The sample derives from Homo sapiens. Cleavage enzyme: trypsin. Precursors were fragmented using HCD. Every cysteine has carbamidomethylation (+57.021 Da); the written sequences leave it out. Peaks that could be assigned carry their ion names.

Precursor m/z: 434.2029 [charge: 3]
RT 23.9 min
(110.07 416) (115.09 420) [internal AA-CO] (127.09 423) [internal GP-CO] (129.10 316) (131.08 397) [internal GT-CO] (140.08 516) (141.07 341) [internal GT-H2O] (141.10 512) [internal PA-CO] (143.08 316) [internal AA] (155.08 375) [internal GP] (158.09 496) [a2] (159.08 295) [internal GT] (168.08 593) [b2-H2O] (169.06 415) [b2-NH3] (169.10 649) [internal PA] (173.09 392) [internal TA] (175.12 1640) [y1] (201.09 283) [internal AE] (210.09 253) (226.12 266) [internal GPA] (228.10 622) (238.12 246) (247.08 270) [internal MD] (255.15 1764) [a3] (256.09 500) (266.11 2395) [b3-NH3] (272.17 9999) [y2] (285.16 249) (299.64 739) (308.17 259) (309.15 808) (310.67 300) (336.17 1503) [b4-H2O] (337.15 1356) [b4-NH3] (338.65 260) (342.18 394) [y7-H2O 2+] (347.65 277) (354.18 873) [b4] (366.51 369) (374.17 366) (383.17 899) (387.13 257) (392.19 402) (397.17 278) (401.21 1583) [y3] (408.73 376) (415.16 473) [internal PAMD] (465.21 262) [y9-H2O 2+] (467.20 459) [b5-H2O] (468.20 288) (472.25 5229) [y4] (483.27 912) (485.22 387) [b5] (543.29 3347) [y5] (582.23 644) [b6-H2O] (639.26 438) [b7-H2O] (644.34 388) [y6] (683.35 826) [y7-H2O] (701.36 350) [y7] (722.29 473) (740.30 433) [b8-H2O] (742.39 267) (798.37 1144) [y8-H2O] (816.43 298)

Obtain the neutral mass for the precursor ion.
Computed: 1299.587 Da. Method: (m/z − 1.00728) × 3.

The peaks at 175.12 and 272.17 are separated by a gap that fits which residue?
The residue matching the gap of 97.05 is proline (P), residue mass 97.05.

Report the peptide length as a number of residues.
It contains 13 residues.

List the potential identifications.
QGPAMDGTAAEPR [0.99]

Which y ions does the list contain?
y1, y2, y3, y4, y5, y6 and y7.